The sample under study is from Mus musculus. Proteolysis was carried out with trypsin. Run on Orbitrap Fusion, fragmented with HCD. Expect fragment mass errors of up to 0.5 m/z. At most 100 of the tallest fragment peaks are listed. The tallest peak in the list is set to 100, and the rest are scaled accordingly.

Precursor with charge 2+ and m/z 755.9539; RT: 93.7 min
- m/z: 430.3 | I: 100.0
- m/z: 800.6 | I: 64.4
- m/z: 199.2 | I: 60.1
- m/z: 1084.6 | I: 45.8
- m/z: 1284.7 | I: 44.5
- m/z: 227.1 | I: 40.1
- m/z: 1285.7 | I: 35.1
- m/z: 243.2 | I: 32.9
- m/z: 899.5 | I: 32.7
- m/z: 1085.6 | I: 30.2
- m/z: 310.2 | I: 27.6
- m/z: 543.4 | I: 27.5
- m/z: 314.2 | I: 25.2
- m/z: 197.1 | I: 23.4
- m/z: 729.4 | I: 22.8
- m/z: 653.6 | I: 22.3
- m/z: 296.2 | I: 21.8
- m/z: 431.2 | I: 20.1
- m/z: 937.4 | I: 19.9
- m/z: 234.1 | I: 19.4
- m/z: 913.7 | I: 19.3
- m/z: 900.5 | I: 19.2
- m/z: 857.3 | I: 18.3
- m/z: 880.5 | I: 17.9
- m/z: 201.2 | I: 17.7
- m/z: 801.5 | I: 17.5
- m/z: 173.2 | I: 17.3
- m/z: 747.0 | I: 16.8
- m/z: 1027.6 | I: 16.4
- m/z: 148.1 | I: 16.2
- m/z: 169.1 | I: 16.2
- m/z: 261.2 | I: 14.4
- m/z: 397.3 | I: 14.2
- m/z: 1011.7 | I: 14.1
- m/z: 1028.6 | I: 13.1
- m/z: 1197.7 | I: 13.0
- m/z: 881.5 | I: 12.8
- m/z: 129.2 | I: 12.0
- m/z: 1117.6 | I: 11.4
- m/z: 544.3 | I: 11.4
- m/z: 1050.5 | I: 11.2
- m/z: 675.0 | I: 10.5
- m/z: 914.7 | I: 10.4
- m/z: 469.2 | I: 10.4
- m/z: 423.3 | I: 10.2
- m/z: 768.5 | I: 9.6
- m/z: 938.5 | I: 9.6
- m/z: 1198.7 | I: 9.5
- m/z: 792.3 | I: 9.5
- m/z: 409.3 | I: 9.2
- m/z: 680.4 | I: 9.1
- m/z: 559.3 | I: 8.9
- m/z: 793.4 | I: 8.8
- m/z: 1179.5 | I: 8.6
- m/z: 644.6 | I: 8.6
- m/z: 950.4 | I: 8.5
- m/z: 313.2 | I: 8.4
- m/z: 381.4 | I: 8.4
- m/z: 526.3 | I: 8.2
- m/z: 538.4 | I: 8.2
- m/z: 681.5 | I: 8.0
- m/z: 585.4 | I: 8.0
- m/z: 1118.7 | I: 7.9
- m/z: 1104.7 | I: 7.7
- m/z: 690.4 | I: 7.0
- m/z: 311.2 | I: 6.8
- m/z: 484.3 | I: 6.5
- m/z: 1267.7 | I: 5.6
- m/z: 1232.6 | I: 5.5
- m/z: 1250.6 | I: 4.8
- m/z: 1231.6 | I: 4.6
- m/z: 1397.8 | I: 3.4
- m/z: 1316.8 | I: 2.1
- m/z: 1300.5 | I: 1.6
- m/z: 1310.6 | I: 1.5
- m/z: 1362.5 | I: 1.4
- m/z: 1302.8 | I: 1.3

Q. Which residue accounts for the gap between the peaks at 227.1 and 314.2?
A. For a gap of 87.1, the match is serine (S), with residue mass 87.0.

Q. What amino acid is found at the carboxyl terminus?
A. K (lysine).

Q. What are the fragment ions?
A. y2 (234.1), y4 (430.3), y5 (543.4), y6 (729.4), y8 (899.5), y9 (1027.6), y10 (1084.6), y11 (1197.7), y12 (1284.7), y13 (1397.8), b2 (227.1), b3 (314.2), b5 (484.3), y1-H2O (129.2), y5-NH3 (526.3), y12-NH3 (1267.7), y13-H2O^2 (690.4), b3-H2O (296.2), b4-H2O (409.3), a2 (199.2), prec-H2O^2 (747.0), y4 iso1 (431.2), y5 iso1 (544.3), y8 iso1 (900.5), y9 iso1 (1028.6), y10 iso1 (1085.6), y11 iso1 (1198.7), y12 iso1 (1285.7)

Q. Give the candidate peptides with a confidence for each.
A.
- ILSLGQGLWLPVSK - 99%

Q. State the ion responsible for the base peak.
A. m/z 430.3 corresponds to y4, i.e. the last 4 residues (PVSK), charge 1+.

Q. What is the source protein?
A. Isoform 2 of Astrotactin-2 (Astn2, Q80Z10-2), residues 595 to 608.